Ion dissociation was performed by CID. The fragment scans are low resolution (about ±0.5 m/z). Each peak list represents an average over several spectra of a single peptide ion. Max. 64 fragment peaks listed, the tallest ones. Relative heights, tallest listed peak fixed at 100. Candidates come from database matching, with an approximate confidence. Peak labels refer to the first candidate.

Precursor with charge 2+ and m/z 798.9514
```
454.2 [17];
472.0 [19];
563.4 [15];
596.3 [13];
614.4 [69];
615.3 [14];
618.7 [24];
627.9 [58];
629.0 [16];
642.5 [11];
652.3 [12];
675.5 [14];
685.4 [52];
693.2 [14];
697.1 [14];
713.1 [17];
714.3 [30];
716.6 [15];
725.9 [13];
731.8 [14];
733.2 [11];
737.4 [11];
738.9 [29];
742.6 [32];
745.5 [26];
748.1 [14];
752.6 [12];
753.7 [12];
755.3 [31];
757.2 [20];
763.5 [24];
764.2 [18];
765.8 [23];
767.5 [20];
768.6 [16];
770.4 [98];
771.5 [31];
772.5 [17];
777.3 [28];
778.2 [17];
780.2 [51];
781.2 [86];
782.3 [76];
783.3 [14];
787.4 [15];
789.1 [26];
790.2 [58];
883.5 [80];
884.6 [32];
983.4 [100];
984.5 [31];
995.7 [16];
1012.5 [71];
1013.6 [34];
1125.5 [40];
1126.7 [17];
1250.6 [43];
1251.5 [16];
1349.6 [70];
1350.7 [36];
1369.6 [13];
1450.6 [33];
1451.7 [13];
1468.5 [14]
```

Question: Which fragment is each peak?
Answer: 614.4 y6; 770.4 y7 +R; 883.5 y8 +I; 1012.5 y9 +E; 1125.5 y10 +I; 563.4 y10²⁺; 627.9 y11²⁺ +E; 1369.6 y12 +D; 685.4 y12²⁺; 742.6 y13²⁺ +N; 472.0 b4; 714.3 b6 +IE; 983.4 b8 +IR; 1250.6 b11 +PGI; 1349.6 b12 +V; 1450.6 b13 +T; 725.9 b13²⁺; 596.3 y6-H2O; 454.2 b4-H2O; 790.2 precursor-H2O²⁺; 615.3 y6 isotope; 771.5 y7 isotope; 884.6 y8 isotope; 984.5 b8 isotope; 1013.6 y9 isotope; 1126.7 y10 isotope; 1251.5 b11 isotope; 1350.7 b12 isotope; 1451.7 b13 isotope

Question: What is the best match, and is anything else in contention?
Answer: LNDEIEIRPGIVTK (prob. 0.99)

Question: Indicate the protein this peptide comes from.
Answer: Eukaryotic translation initiation factor 2 subunit gamma (tif213, Q09130), residues 270 to 283.

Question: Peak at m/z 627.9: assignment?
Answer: At m/z 627.9 the ion is y11²⁺, which denotes the last 11 residues (EIEIRPGIVTK), charge 2+.

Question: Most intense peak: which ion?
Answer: Ion: b8. m/z: 983.4. Corresponds to the first 8 residues (LNDEIEIR), charge 1+.